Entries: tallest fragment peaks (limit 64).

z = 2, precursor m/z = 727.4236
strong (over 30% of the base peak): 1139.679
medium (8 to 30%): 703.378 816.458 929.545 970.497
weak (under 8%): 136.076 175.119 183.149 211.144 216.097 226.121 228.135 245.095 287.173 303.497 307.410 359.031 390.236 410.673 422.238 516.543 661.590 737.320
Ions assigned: [(175.119, "y1+ +R"), (703.378, "y7+"), (816.458, "y8+ +I"), (929.545, "y9+ +L"), (1139.679, "y11+ +PL"), (216.097, "b3+ +SGA"), (183.149, "internal-PL-CO"), (211.144, "internal-PL"), (228.135, "internal-GAV")]
Proposed sequence: SGAVPLLIATDVAAR
Reliability: 0.90
Mods: none; Calculated monoisotopic mass: 1452.8300 Da; Mass error: +1.8 ppm; Explained intensity: 79%; From protein: RNA helicase (CHLRE_12g539100v5, A0A2K3D5D3); Location: 503-517; Taxon: Chlamydomonas reinhardtii; Observed mass: 1452.833 Da

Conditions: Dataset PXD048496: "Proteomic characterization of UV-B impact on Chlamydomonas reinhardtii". Sample source (organism): Chlamydomonas reinhardtii. Conditions of this sample: material: cells, membrane-enriched pellet; treatment: UV-B; time: 16 h; medium: High Salt Medium. Cleaved with trypsin. Measurements were performed with Q Exactive HF as the instrument.